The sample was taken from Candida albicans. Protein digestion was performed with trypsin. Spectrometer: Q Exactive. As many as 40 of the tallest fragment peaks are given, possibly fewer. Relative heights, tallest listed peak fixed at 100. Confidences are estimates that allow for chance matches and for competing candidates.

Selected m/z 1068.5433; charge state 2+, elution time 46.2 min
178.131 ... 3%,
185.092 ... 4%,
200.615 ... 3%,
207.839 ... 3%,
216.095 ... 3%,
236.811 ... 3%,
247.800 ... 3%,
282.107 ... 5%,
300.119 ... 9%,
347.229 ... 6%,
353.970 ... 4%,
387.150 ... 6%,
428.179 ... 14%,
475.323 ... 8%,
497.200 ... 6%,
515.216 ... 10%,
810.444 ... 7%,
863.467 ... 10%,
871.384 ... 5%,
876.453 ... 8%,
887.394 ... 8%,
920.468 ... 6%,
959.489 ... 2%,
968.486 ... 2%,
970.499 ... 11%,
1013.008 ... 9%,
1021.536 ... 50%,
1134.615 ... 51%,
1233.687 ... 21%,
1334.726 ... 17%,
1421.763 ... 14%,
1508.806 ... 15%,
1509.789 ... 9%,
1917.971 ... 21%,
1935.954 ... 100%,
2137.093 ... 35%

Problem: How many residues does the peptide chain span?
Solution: Residue count: 20.

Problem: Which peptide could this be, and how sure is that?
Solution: ISPSDQSSTVISASWDKTVK (confident, 99%)

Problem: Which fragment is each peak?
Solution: 347.229 [y3+]; 475.323 [y4+]; 863.467 [y7+]; 1021.536 [y9+]; 1134.615 [y10+]; 1233.687 [y11+]; 1334.726 [y12+]; 1421.763 [y13+]; 1508.806 [y14+]; 876.453 [y16++]; 1935.954 [y18+]; 968.486 [y18++]; 1917.971 [y18-H2O+]; 959.489 [y18-H2O++]; 185.092 [int. SP]; 282.107 [int. PSD-H2O]; 300.119 [int. PSD]; 387.150 [int. SPSD]; 428.179 [int. PSDQ]

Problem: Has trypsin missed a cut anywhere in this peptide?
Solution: Cleavage did not occur after K17; the total is 1.

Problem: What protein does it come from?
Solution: Small ribosomal subunit protein RACK1 (ASC1, P83774), residues 157 to 176.

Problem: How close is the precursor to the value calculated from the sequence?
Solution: Theoretical m/z = 1068.5446, thus error = -1.2 ppm.